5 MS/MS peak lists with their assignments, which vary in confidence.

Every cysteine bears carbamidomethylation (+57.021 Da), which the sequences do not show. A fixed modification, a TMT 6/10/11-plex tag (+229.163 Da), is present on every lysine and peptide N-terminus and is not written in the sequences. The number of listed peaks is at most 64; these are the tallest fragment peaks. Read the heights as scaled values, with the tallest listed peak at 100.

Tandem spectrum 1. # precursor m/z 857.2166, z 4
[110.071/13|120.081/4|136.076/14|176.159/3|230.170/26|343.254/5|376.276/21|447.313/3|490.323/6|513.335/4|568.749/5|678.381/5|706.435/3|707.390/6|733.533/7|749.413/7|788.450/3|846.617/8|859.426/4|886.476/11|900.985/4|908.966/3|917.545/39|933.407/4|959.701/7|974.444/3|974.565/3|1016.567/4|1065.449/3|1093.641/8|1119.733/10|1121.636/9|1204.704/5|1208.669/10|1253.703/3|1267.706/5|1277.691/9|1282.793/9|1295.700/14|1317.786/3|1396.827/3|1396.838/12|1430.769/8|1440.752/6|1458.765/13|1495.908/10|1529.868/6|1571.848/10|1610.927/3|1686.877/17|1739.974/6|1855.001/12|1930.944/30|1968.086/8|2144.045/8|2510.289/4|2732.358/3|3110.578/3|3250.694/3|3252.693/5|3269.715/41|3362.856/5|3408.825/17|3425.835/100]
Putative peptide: TKNDGFSSYLDEDVNYCILKK (99%)
Mods: only the fixed ones | Molecular formula: C142[13C]16H249N31[15N]4O46S | Monoisotopic mass: 3424.8360 Da | Mass error: +0.4 ppm | Bonds covered: 17 of 20 | Taxon: Homo sapiens | Measured neutral mass: 3424.837 Da
Peak annotations:
3425.835,precursor
917.545,b4
1930.944,b13
230.170,cleaved tag
376.276,y1
1686.877,b11
136.076,Y immonium
1295.700,b8
1458.765,b9
1396.838,y7
1855.001,y11
1495.908,y8
1208.669,b7
1119.733,y5
1571.848,b10
1282.793,y6
1121.636,b6
1277.691,b8-H2O
1093.641,a6
1968.086,y12
2144.045,b15
846.617,y3
1430.769,a9
733.533,y2
959.701,y4
1739.974,y10
1440.752,b9-H2O
1267.706,a8
120.081,F immonium
1610.927,y9
974.565,b5

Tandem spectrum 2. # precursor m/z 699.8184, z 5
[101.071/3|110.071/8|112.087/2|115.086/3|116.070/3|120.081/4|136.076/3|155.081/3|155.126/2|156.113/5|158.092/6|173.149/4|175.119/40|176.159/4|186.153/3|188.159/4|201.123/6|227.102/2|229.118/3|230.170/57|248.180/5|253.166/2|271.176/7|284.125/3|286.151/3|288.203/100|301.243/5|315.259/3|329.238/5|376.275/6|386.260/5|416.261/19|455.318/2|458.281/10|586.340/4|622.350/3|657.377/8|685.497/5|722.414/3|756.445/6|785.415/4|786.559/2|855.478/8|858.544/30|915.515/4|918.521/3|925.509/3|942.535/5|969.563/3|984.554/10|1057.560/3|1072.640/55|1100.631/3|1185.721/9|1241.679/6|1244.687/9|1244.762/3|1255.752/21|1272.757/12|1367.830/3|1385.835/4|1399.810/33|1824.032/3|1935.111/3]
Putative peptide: VKGDVDISLPKVEGDLKGPEVDIR (90%)
Mods: only the fixed ones | Molecular formula: C145[13C]16H272N34[15N]4O46 | Monoisotopic mass: 3494.0531 Da | Mass error: +0.7 ppm | Bonds covered: 10 of 23 | Taxon: Homo sapiens | Measured neutral mass: 3494.056 Da
Peak annotations:
288.203,y2
230.170,cleaved tag
1072.640,b6
175.119,y1
858.544,b4
1255.752,y9
1272.757,b8
1185.721,b7
855.478,internal PKVEGD
271.176,y2-NH3
158.092,y1-NH3
201.123,internal IS
329.238,b1
301.243,a1
785.415,y7
1385.835,b9
229.118,internal DI
1367.830,b9-H2O
155.081,internal GP
284.125,internal GPE
1244.762,a8
455.318,internal PK
112.087,R-NH3 immonium
227.102,internal PE

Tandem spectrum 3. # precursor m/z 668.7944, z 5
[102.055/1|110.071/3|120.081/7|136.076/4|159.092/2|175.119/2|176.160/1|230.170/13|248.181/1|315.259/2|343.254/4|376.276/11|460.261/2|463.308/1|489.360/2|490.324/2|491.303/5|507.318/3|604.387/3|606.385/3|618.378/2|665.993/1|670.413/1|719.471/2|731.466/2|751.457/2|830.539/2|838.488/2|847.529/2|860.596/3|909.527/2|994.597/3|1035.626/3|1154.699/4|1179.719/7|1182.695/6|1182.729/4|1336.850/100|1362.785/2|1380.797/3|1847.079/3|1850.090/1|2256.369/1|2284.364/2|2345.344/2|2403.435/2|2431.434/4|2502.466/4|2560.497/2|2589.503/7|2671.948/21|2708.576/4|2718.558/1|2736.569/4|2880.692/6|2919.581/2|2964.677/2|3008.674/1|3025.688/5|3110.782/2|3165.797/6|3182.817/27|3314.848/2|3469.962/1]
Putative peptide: TEEREQIKLLNNKFASFIDK (90%)
Mods: only the fixed ones | Molecular formula: C140[13C]16H255N33[15N]4O42 | Monoisotopic mass: 3338.9374 Da | Mass error: -0.5 ppm | Bonds covered: 8 of 19 | Taxon: Homo sapiens | Measured neutral mass: 3338.936 Da
Peak annotations:
230.170,cleaved tag
376.276,y1
2589.503,b16
120.081,F immonium
2880.692,y18
491.303,y2
2431.434,b14
2502.466,b15
2736.569,b17
2708.576,a17
604.387,y3
838.488,y5
2964.677,b19
460.261,b2
2284.364,b13
909.527,y6
2403.435,a14
751.457,y4
1850.090,y12-H2O
2718.558,b17-H2O
2256.369,a13
102.055,E immonium

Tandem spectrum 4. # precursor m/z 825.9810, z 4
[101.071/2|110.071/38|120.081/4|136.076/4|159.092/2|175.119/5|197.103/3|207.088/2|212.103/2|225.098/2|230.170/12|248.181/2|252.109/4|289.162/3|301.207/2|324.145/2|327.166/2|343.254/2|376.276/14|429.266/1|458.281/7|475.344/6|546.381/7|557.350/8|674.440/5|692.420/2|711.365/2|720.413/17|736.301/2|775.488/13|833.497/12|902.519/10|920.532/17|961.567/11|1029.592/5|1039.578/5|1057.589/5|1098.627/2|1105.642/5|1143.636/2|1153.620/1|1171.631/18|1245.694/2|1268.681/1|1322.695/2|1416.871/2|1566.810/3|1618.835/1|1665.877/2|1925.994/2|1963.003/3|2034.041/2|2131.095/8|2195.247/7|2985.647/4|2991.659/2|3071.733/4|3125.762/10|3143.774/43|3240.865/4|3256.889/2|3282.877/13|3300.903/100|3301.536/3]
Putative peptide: AQFGKDLTETLKSELSGKFER (60%)
Measured neutral mass: 3299.895 Da
Peak annotations:
3300.903,precursor
230.170,cleaved tag
1105.642,b6
175.119,y1
120.081,F immonium
1098.627,y15^2+
101.071,Q immonium
301.207,b1
429.266,b2

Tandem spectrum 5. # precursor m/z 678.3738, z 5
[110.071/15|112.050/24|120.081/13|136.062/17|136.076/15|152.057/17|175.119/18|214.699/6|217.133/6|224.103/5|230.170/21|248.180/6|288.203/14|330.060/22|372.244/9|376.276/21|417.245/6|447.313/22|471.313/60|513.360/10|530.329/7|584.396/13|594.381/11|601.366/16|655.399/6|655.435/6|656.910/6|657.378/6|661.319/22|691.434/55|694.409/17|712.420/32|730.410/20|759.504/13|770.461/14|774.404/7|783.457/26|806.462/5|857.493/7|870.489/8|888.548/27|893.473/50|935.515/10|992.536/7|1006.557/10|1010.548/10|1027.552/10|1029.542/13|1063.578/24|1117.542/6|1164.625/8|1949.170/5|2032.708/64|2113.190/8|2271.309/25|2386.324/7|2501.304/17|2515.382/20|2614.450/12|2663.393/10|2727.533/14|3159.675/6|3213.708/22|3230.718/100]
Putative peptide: GMQDLVEDFKNKYEDEINKR (90%)
Mods: only the fixed ones | Molecular formula: C138[13C]16H247N33[15N]4O45S | Monoisotopic mass: 3386.8316 Da | Mass error: +0.3 ppm | Bonds covered: 8 of 19 | Taxon: Homo sapiens | Measured neutral mass: 3386.833 Da
Peak annotations:
888.548,y5
2271.309,y12
661.319,b4
3213.708,b19
230.170,cleaved tag
2515.382,y14
175.119,y1
136.076,Y immonium
2727.533,y16
759.504,y4
120.081,F immonium
2614.450,y15
2386.324,y13
774.404,b5
1117.542,b8

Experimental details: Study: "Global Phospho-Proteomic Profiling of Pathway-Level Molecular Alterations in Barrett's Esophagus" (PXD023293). The sample material stems from Homo sapiens. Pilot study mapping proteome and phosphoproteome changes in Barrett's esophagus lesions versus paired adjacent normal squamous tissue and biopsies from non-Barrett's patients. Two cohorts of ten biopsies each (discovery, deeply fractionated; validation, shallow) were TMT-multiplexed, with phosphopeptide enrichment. Enzyme used for proteolysis: trypsin. The spectra were recorded on Q Exactive HF-X. The peak lists were processed by MaxQuant, which moves fragments of known charge to their 1+ m/z.